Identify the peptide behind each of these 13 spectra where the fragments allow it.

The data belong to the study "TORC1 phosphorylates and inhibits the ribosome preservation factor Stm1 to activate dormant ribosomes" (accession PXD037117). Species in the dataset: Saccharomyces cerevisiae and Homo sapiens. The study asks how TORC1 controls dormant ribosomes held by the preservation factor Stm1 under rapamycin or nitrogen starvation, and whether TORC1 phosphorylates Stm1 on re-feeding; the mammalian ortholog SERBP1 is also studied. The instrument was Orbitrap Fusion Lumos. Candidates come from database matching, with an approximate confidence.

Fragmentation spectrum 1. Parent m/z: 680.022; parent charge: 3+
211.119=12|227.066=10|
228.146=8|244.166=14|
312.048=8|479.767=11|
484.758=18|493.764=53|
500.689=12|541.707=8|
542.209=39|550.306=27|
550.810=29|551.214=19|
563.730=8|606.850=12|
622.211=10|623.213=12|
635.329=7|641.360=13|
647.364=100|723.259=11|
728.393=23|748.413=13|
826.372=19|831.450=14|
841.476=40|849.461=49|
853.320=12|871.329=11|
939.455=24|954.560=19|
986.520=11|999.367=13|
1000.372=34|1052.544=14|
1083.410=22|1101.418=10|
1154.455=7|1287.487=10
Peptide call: ARPFYLTHLITQSVS[+79.9663]PK
Conf.: 70%
Other candidates: ARPFYLTHLITQS[+79.9663]VSPK (25%)
The fragments leave the site open.
Explained peaks (best match):
- 211.12: b2-NH3
- 228.15: b2
- 244.17: y2
- 484.76: b8-H2O(2+)
- 493.76: b8(2+)
- 550.31: b9(2+)
- 550.81: b9(2+) 13C
- 606.85: b10(2+)
- 635.33: b5
- 647.36: precursor-H3PO4(3+)
- 728.39: y7-H3PO4
- 748.41: b6
- 826.37: y7
- 831.45: b7-H2O
- 841.48: y8-H3PO4
- 849.46: b7
- 939.46: y8
- 954.56: y9-H3PO4
- 986.52: b8
- 1052.54: y9

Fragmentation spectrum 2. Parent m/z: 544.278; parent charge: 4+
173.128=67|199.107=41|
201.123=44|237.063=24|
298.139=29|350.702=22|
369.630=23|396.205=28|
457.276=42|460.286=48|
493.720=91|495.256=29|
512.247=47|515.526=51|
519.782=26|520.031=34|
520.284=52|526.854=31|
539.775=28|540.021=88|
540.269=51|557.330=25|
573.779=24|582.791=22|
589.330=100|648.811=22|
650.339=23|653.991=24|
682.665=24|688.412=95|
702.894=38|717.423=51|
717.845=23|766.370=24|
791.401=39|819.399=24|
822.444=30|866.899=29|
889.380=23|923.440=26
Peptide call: KSLLDSPHDTS[+79.9663]PVKETIAR
Conf.: 75%
Other candidates: KSLLDS[+79.9663]PHDTSPVKETIAR (15%); KSLLDSPHDT[+79.9663]SPVKETIAR (10%)
The fragments leave the site open.
Explained peaks (best match):
- 199.11: b2-NH3
- 350.70: y6-NH3(2+)
- 457.28: y8(2+)
- 460.29: y4
- 512.25: y18(4+)
- 519.78: precursor-H3PO4(4+)
- 520.03: precursor-H3PO4(4+) 13C
- 520.28: precursor-H3PO4(4+) 13C2
- 539.78: precursor-H2O(4+)
- 540.02: precursor-NH3(4+)
- 540.27: precursor-NH3(4+) 13C
- 557.33: b5
- 582.79: y10-NH3(2+)
- 589.33: y5
- 648.81: y11(2+)
- 682.67: y18(3+)
- 717.42: y6
- 866.90: y15(2+)
- 923.44: y16(2+)

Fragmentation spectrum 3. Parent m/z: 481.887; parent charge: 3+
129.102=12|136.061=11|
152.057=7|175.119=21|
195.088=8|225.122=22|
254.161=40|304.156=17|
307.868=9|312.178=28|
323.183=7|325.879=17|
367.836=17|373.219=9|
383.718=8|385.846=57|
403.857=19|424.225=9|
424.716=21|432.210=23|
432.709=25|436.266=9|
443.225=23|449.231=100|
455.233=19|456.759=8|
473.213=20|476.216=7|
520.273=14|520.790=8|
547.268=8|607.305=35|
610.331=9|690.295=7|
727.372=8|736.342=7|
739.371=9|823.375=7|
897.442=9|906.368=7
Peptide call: RPS[+79.9663]LSSESAHHR
Conf.: 90%
Other candidates: RPSLS[+79.9663]SESAHHR (10%)
The fragments leave the site open.
Modified residues: phosphorylation on S3
Explained peaks (best match):
- 175.12: y1
- 225.12: y3(2+)
- 254.16: b2
- 304.16: y5(2+)
- 312.18: y2
- 323.18: b3-H3PO4
- 432.21: y3-NH3
- 436.27: b4-H3PO4
- 476.22: precursor-NH3(3+)
- 520.27: y4
- 607.31: y5
- 610.33: b6-H3PO4
- 690.30: b6-H2O
- 736.34: y6
- 739.37: b7-H3PO4
- 823.38: y7
- 897.44: b9-H3PO4
- 906.37: b8-H2O

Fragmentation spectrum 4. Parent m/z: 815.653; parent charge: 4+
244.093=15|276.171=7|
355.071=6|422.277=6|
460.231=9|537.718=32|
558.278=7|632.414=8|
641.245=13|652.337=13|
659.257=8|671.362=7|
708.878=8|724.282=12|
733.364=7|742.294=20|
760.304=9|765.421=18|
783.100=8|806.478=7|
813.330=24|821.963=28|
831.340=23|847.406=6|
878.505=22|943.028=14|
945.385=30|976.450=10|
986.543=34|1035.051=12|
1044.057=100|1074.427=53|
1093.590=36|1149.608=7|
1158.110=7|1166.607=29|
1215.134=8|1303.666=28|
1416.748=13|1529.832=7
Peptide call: RSS[+79.9663]FTTANEVDSEILLLHGSSESSPIFKK
Conf.: 50%
Other candidates: RS[+79.9663]SFTTANEVDSEILLLHGSSESSPIFKK (45%)
The fragments leave the site open.
Explained peaks (best match):
- 244.09: internal NE
- 276.17: internal FK
- 422.28: y3
- 460.23: b4-H3PO4
- 537.72: b9(2+)
- 632.41: y5
- 641.25: b5-H2O
- 652.34: y12(2+)
- 659.26: b5
- 708.88: y13(2+)
- 733.36: b7-H3PO4
- 742.29: b6-H2O
- 760.30: b6
- 765.42: y14(2+)
- 806.48: y7
- 813.33: b7-H2O
- 821.96: y15(2+)
- 831.34: b7
- 847.41: b8-H3PO4
- 878.51: y16(2+)
- 943.03: y17(2+)
- 945.39: b8
- 976.45: b9-H3PO4
- 986.54: y18(2+)
- 1035.05: y19-H2O(2+)
- 1044.06: y19(2+)
- 1074.43: b9
- 1093.59: y20(2+)
- 1158.11: y21(2+)
- 1166.61: y11
- 1215.13: y22(2+)
- 1303.67: y12
- 1416.75: y13
- 1529.83: y14

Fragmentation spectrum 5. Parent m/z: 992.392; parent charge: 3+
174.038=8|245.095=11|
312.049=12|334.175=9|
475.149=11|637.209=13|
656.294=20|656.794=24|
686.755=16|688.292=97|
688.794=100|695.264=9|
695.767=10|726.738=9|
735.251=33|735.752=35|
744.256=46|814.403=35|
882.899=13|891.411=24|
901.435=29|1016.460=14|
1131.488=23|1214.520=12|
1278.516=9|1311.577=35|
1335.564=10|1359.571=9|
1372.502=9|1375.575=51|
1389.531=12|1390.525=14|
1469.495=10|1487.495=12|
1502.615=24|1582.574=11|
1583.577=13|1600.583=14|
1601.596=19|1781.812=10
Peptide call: unassigned

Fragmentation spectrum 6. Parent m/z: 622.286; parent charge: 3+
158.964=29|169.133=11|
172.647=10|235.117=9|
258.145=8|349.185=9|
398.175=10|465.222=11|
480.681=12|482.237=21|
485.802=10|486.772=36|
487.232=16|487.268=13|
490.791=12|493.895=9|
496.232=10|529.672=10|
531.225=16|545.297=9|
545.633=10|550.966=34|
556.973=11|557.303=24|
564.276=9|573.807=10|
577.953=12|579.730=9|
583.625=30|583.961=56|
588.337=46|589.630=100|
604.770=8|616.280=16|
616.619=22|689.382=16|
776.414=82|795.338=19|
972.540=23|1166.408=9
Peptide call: unassigned

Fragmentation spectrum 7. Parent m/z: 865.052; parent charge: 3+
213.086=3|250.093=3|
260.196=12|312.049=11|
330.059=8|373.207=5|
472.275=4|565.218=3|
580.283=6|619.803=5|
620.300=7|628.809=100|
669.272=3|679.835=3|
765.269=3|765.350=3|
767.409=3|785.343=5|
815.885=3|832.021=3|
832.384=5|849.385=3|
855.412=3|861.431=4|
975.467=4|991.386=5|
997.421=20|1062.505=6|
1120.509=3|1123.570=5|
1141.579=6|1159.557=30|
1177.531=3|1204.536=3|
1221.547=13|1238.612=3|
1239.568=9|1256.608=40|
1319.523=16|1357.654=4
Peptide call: unknown

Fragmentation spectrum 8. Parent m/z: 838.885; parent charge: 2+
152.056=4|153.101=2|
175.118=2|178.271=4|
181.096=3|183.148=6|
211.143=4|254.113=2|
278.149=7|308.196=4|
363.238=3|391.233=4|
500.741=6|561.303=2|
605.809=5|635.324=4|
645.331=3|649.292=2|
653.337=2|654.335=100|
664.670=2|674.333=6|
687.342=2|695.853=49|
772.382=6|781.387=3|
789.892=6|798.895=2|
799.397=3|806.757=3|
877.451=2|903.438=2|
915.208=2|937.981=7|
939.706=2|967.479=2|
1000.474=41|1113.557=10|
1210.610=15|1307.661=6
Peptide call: TST[+79.9663]PPLPMHFNAQR
Conf.: 80%
Other candidates: T[+79.9663]STPPLPMHFNAQR (10%); TS[+79.9663]TPPLPMHFNAQR (5%)
The fragments leave the site open.
Explained peaks (best match):
- 175.12: y1
- 183.15: internal PL-CO
- 211.14: internal PL
- 308.20: internal PPL
- 500.74: y8(2+)
- 605.81: y10(2+)
- 635.32: y5
- 654.34: y11(2+)
- 695.85: y12-H3PO4(2+)
- 772.38: y6
- 789.89: precursor-H3PO4(2+)
- 1000.47: y8
- 1113.56: y9
- 1210.61: y10
- 1307.66: y11

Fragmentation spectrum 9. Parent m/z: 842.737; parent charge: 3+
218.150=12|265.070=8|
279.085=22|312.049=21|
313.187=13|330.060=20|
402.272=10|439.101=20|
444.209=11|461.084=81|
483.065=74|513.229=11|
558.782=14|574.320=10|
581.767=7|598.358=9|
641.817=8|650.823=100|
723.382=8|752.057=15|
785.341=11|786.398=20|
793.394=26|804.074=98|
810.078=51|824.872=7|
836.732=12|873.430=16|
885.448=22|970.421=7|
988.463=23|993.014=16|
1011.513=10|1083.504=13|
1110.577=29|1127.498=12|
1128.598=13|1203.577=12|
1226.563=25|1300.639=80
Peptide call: S[+79.9663]SSSLSKPSSVVPSKDSPDGDAIAK
Conf.: 40%
Other candidates: SSS[+79.9663]SLSKPSSVVPSKDSPDGDAIAK (20%); SS[+79.9663]SSLSKPSSVVPSKDSPDGDAIAK (20%); SSSS[+79.9663]LSKPSSVVPSKDSPDGDAIAK (15%)
The fragments leave the site open.
Explained peaks (best match):
- 218.15: y2
- 313.19: internal SKP
- 402.27: y4
- 444.21: b5-H3PO4
- 558.78: y11(2+)
- 574.32: y6
- 641.82: y13-H2O(2+)
- 650.82: y13(2+)
- 786.40: y8
- 810.08: precursor-H3PO4(3+)
- 836.73: precursor-H2O(3+)
- 873.43: y9
- 885.45: y18(2+)
- 988.46: y10
- 993.01: y20(2+)
- 1127.50: b11
- 1128.60: b12-H3PO4
- 1203.58: y12
- 1226.56: b12
- 1300.64: y13

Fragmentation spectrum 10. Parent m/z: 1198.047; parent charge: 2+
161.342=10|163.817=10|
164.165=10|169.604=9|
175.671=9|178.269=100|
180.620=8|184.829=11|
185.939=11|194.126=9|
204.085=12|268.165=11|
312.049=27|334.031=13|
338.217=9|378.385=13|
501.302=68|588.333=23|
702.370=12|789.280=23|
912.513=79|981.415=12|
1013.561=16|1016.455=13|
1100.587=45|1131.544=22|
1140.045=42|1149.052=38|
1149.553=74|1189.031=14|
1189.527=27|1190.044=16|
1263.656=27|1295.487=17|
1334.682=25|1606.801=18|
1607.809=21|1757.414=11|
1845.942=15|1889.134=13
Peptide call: unassigned

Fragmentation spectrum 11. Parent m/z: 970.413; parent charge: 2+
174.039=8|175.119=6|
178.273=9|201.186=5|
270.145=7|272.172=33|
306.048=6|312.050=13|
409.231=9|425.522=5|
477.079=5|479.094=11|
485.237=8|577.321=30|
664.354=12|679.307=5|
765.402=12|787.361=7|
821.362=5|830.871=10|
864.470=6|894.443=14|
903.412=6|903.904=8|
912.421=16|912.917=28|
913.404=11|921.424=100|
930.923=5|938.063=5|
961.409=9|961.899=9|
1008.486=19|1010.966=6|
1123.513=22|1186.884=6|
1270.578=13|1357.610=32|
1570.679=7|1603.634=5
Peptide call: SLS[+79.9663]SQSFDNETSPAHPR
Conf.: 65%
Other candidates: SLSS[+79.9663]QSFDNETSPAHPR (30%); S[+79.9663]LSSQSFDNETSPAHPR (5%)
The fragments leave the site open.
Explained peaks (best match):
- 175.12: y1
- 270.15: b3-H3PO4
- 272.17: y2
- 409.23: y3
- 485.24: b5-H3PO4
- 577.32: y5
- 664.35: y6
- 679.31: y12(2+)
- 765.40: y7
- 821.36: y15-H3PO4(2+)
- 894.44: y8
- 921.42: precursor-H3PO4(2+)
- 961.41: precursor-H2O(2+)
- 961.90: precursor-NH3(2+)
- 1008.49: y9
- 1123.51: y10
- 1270.58: y11
- 1357.61: y12
- 1570.68: b15-H3PO4

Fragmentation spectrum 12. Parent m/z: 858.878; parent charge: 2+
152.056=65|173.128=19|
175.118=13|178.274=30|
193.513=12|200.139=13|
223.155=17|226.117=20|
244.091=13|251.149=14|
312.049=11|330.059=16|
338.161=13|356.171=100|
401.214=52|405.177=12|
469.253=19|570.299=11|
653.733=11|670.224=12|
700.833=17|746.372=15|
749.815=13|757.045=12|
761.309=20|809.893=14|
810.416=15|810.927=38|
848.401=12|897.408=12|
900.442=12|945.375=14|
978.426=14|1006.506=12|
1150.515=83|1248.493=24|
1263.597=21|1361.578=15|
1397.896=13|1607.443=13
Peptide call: AFHITAMEAYT[+79.9663]PER
Conf.: 99%
Modified residues: phosphorylation on T11
Explained peaks:
- 175.12: y1
- 223.16: internal HI-CO
- 251.15: internal HI
- 338.16: b3-H2O
- 356.17: b3
- 401.21: y3
- 469.25: b4
- 570.30: b5
- 700.83: y12-H3PO4(2+)
- 749.82: y12(2+)
- 809.89: precursor-H3PO4(2+)
- 945.38: y7
- 978.43: y8-H3PO4
- 1150.52: y10-H3PO4
- 1248.49: y10
- 1263.60: y11-H3PO4
- 1361.58: y11

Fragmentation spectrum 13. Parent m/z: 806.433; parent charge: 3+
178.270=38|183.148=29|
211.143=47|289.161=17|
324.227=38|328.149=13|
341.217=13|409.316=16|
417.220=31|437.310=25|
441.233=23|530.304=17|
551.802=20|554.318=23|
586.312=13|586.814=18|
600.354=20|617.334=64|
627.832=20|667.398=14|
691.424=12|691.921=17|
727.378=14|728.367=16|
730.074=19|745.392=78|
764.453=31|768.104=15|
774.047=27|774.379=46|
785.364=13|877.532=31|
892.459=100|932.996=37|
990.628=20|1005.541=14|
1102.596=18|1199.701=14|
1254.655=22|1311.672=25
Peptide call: IPIIPTELIGTS[+79.9663]PLFQSIQNR
Conf.: 95%
Modified residues: phosphorylation on S12
Explained peaks:
- 183.15: a2
- 211.14: b2
- 289.16: y2
- 324.23: b3
- 328.15: internal PTE
- 409.32: a4
- 417.22: y3
- 437.31: b4
- 441.23: internal IPTE
- 530.30: y4
- 551.80: y9(2+)
- 554.32: internal PTELI
- 586.31: y10-H3PO4(2+)
- 586.81: y10-H3PO4(2+) 13C
- 617.33: y5
- 727.38: y6-H2O
- 728.37: y6-NH3
- 745.39: y6
- 764.45: b7
- 877.53: b8
- 892.46: y7
- 990.63: b9
- 1005.54: y8
- 1102.60: y9